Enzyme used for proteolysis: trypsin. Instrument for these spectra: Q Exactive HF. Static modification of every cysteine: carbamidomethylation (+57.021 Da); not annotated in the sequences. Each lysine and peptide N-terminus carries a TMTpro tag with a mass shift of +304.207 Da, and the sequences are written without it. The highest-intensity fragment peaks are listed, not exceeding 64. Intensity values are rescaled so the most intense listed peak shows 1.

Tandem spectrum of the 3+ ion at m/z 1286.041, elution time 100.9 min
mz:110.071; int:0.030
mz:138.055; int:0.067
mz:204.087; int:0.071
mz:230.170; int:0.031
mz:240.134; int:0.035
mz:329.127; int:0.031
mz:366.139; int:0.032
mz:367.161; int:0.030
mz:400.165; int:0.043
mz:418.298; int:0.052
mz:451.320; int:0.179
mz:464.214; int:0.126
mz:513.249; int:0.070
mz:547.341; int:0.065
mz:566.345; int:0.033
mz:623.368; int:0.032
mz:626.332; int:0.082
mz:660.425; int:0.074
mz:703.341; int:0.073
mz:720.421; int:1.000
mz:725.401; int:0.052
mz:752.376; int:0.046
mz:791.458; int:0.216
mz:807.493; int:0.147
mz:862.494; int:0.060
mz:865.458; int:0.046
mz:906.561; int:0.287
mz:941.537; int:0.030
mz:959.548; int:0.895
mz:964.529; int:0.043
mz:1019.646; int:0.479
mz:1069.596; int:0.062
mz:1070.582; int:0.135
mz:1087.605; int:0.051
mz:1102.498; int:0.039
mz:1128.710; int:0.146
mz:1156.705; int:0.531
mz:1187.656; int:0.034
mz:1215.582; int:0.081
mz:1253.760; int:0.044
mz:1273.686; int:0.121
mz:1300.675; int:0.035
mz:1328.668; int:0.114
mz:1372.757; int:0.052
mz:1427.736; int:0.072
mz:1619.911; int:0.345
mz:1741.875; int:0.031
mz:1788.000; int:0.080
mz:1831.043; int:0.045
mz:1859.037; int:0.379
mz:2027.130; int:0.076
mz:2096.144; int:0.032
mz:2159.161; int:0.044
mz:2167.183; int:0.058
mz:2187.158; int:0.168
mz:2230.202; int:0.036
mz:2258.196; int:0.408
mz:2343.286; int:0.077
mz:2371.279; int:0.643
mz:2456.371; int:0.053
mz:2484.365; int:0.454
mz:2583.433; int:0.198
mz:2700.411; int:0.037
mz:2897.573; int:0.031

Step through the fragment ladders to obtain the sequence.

Neutral mass 3855.101 Da (precursor m/z 1286.041, 3+).

The y series is read from the C-terminus and starts from water plus a proton (19.018):
y1 451.320: +432.302 = K(+304.21)
y2 566.345: +115.025 = D
y3 623.368: +57.023 = G
y4 720.421: +97.053 = P
y5 791.458: +71.037 = A
y6 862.494: +71.036 = A
y7 959.548: +97.054 = P
y8 1087.605: +128.057 = Q
y9 1273.686: +186.081 = W
y10 1372.757: +99.071 = V
y(n) 2700.411: +1327.654 = an unassigned stretch
How far from the last y ion to MH+? 1155.70 = an unassigned stretch

The b-ion series, read from the N-terminus, with a start of 1.007 (one proton):
b1 418.298: +417.291 = L/I with the terminal +304.21
b2 547.341: +129.043 = E
b3 660.425: +113.084 = L/I
b4 807.493: +147.068 = F
b5 906.561: +99.068 = V
b6 1019.646: +113.085 = L/I
b7 1156.705: +137.059 = H
b8 1253.760: +97.055 = P
b(n) 1619.911: +366.151 = an unassigned stretch
b(n) 1788.000: +168.089 = a gap that fits A + P (order open)
b(n) 1859.037: +71.037 = A
b(n) 2027.130: +168.093 = a gap that fits A + P (order open)
b(n) 2187.158: +160.028 = C(+57.02)
b(n) 2258.196: +71.038 = A
b(n) 2371.279: +113.083 = L/I
b(n) 2484.365: +113.086 = L/I
b(n) 2583.433: +99.068 = V
b(n) 2897.573: +314.140 = a gap that fits Q + W (order open)

From these steps alone: LELFVLHP[366.151 Da][168.089 Da]A[168.093 Da]CALLVWQPAAPGDK. L stands for leucine or isoleucine, which have the same mass.

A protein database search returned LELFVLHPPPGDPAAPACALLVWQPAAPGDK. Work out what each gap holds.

366.151: PPGD, 366.154 by calculation
168.089: PA, 168.090 by calculation
168.093: PA, 168.090 by calculation
Calculated mass 3855.104 Da; observed 3855.101 Da.

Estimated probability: 99%
Marked peaks: Imm-H = 110.07 | int(PAA) = 240.13 | int(PAC) = 329.13 | int(PPGD) = 367.16 | int(APAC) = 400.17 | b1 = 418.30 | y1 = 451.32 | int(PPPGD) = 464.21 | int(PACAL) = 513.25 | b2 = 547.34 | y2 = 566.35 | y3 = 623.37 | int(PACALL) = 626.33 | b3 = 660.43 | y4 = 720.42 | y5 = 791.46 | b4 = 807.49 | y6 = 862.49 | b5 = 906.56 | y7-H2O = 941.54 | y7 = 959.55 | b6 = 1019.65 | y8-H2O = 1069.60 | y18++ = 1070.58 | y8 = 1087.61 | a7 = 1128.71 | b7 = 1156.71 | b8 = 1253.76 | y9 = 1273.69 | y10 = 1372.76 | b12 = 1619.91 | b14 = 1788.00 | a15 = 1831.04 | b15 = 1859.04 | b17 = 2027.13 | a18 = 2159.16 | b18 = 2187.16 | a19 = 2230.20 | b19 = 2258.20 | a20 = 2343.29 | b20 = 2371.28 | a21 = 2456.37 | b21 = 2484.37 | b22 = 2583.43 | y24 = 2700.41 | b24 = 2897.57